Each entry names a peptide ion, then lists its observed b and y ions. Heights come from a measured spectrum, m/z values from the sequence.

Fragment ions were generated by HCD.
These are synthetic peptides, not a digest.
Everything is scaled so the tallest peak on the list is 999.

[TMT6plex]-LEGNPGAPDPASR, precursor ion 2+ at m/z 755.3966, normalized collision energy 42
175.119   110 (y1)
262.151   20 (y2)
343.254   90 (b1)
430.241   999 (y4)
472.297   90 (b2)
529.318   60 (b3)
642.321   10 (y6)
643.361   180 (b4)
740.414   10 (b5)
797.435   50 (b6)
867.432   30 (y9)
868.473   50 (b7)
1038.496   20 (y11)
1080.552   40 (b9)
1167.539   10 (y12)

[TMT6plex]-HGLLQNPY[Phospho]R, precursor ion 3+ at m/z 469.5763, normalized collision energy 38
175.119   220 (y1)
184.118   140 (b1++)
212.629   160 (b2++)
258.104   270 (y3++)
269.171   150 (b3++)
325.713   60 (b4++)
367.229   160 (b1)
389.742   30 (b5++)
418.149   100 (y2)
424.251   759 (b2)
515.201   749 (y3)
537.335   999 (b3)
629.244   330 (y4)
650.419   250 (b4)
757.303   30 (y5)
778.477   40 (b5)
870.387   30 (y6)

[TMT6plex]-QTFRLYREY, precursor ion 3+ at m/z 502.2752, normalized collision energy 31
120.081   649 (Imm-F)
182.081   440 (y1)
358.229   290 (b1)
381.727   619 (b4++)
438.269   200 (b5++)
459.276   859 (b2)
467.225   230 (y3)
519.800   350 (b6++)
523.775   100 (y7++)
574.298   150 (y8++)
606.345   200 (b3)
630.288   849 (y4)
743.372   999 (y5)

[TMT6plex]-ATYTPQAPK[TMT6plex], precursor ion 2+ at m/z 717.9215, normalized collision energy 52
301.207   959 (b1)
376.276   420 (y1)
385.242   20 (y5++)
402.255   999 (b2)
473.328   769 (y2)
544.366   110 (y3)
565.318   370 (b3)
666.366   160 (b4)
672.424   10 (y4)
769.477   30 (y5)
891.477   20 (b6)

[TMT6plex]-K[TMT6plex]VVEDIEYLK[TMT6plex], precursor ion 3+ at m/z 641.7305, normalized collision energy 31
294.218   20 (b1++)
343.752   70 (b2++)
376.276   190 (y1)
393.286   120 (b3++)
457.807   140 (b4++)
489.360   190 (y2)
515.321   999 (b5++)
571.863   250 (b6++)
636.384   729 (b7++)
652.423   250 (y3)
717.916   290 (b8++)
774.458   90 (b9++)
781.466   180 (y4)
894.550   210 (y5)
1009.577   60 (y6)
1029.635   40 (b5)
1138.619   50 (y7)
1142.719   10 (b6)
1237.688   20 (y8)
1271.761   30 (b7)

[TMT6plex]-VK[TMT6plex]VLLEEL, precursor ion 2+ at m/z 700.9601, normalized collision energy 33
132.102   30 (y1)
261.145   30 (y2)
329.239   70 (b1)
390.187   20 (y3)
449.828   470 (b4++)
506.370   500 (b5++)
570.891   849 (b6++)
635.413   999 (b7++)
686.497   30 (b2)
785.565   30 (b3)
898.649   50 (b4)
1011.733   40 (b5)
1072.682   40 (y7)
1140.776   40 (b6)

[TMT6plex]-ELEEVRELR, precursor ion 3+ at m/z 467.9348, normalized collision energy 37
175.119   809 (y1)
288.203   559 (y2)
336.711   999 (y5++)
359.213   509 (b1)
401.233   130 (y6++)
417.246   260 (y3)
472.297   609 (b2)
493.279   180 (b6++)
522.296   210 (y8++)
557.801   160 (b7++)
573.347   190 (y4)
601.339   809 (b3)
614.343   120 (b8++)
730.382   649 (b4)
829.450   80 (b5)
930.500   80 (y7)

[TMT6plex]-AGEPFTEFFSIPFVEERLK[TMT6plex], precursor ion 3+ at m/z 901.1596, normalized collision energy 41
120.081   739 (Imm-F)
301.207   200 (b1)
323.234   40 (y3++)
358.229   240 (b2)
376.276   230 (y1)
387.755   50 (y4++)
487.271   999 (b3)
489.360   160 (y2)
501.811   10 (y6++)
584.324   160 (b4)
623.871   130 (y8++)
645.461   100 (y3)
680.414   10 (y9++)
731.393   290 (b5)
774.503   150 (y4)
832.440   150 (b6)
903.546   40 (y5)
961.483   430 (b7)
1002.615   40 (y6)
1108.551   130 (b8)
1149.683   50 (y7)
1246.736   420 (y8)
1255.620   40 (b9)
1342.652   20 (b10)
1359.820   30 (y9)
1446.852   60 (y10)
1593.920   30 (y11)
1740.989   20 (y12)
1870.031   10 (y13)